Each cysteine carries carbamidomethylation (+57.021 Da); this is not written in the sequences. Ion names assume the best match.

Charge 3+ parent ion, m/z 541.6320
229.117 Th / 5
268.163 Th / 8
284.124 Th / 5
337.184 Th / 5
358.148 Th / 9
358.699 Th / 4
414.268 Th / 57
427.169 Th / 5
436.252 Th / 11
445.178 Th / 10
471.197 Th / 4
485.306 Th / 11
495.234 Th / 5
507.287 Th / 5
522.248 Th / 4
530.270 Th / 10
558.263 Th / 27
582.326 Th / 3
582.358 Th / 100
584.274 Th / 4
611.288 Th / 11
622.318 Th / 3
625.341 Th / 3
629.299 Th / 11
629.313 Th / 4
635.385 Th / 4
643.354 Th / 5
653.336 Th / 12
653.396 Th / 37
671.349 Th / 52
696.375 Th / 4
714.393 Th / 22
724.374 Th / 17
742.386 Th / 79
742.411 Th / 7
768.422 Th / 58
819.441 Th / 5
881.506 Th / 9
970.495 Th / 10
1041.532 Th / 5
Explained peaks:
mz,ion
229.12,ID internal
268.16,PAV internal
284.12,DAP internal
337.18,APAP internal
358.15,b3
414.27,y4
427.17,b4-18
436.25,PAPAV internal
445.18,b4
485.31,y5
530.27,a5
558.26,b5
582.36,y6
643.35,a6
653.34,b6-18
653.40,y7
671.35,b6
714.39,a7
724.37,b7-18
742.39,b7
768.42,y8
881.51,y9
970.50,b9
1041.53,b10
Rank 1: GHYSLLAIDAPAPAVK
Assignment confidence: high
Chemical formula: C75H119N19O21
Calculated monoisotopic mass: 1621.8828 Da
Precursor error: -5.3 ppm
Share of listed intensity explained: 88%
Precursor neutral mass: 1621.874 Da
Order not shown by the fragments: G1-Y3, P13-K16

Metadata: Organism: Caulobacter vibrioides NA1000. The proteins were cleaved with trypsin. MS/MS acquired on timsTOF Pro.